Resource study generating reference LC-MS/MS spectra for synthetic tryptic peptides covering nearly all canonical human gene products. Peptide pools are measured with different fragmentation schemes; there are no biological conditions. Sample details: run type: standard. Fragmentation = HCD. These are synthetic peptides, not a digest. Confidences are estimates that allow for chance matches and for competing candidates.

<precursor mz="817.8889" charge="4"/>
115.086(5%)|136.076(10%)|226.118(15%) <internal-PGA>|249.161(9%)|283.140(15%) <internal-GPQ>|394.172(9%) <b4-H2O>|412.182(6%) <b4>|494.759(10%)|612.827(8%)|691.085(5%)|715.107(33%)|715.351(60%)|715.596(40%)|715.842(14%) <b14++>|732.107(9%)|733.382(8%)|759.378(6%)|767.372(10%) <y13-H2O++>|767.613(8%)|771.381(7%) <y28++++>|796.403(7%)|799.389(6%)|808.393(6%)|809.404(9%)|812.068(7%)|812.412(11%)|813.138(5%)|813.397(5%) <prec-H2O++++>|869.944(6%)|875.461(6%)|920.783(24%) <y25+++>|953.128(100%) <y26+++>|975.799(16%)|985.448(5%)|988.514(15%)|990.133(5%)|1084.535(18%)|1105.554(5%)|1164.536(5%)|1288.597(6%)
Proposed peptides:
- EGPQPPGAENLRPSTGETFVQSGRWDGGWR [tentative, 60%]
- anything else [tentative, 40%]
Neutral mass: 3267.526 Da